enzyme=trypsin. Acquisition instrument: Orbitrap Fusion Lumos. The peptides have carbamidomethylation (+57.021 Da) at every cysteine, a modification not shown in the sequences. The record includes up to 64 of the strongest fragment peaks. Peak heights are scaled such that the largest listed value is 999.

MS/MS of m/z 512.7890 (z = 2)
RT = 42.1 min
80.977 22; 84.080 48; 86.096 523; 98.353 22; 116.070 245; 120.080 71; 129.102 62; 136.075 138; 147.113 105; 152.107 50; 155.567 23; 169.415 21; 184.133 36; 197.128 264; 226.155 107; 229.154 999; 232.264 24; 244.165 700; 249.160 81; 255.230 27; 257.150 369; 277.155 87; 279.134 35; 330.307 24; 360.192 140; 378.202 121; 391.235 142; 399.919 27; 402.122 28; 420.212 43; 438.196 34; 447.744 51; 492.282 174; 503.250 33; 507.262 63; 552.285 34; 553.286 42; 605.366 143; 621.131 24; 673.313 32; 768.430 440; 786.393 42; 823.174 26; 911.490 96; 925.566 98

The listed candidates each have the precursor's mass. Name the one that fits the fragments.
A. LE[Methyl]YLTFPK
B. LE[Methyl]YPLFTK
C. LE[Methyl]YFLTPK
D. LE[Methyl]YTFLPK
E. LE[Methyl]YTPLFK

(A)
Ion types: b and y; matched: 9 for A, 6 for B, 7 for C, 7 for D and 6 for E.

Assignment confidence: 90%
Fragment ions: 229.154 a2; 244.165 y2; 86.096 imm L/I; 768.430 y6; 257.150 b2; 492.282 y4; 605.366 y5; 391.235 y3; 360.192 internal YLT-H2O; 136.075 imm Y; 378.202 internal YLT; 226.155 y2-H2O; 147.113 y1; 911.490 y7; 277.155 internal YL; 249.160 internal YL-CO; 120.080 imm F; 129.102 y1-H2O; 84.080 imm K-NH3; 420.212 b3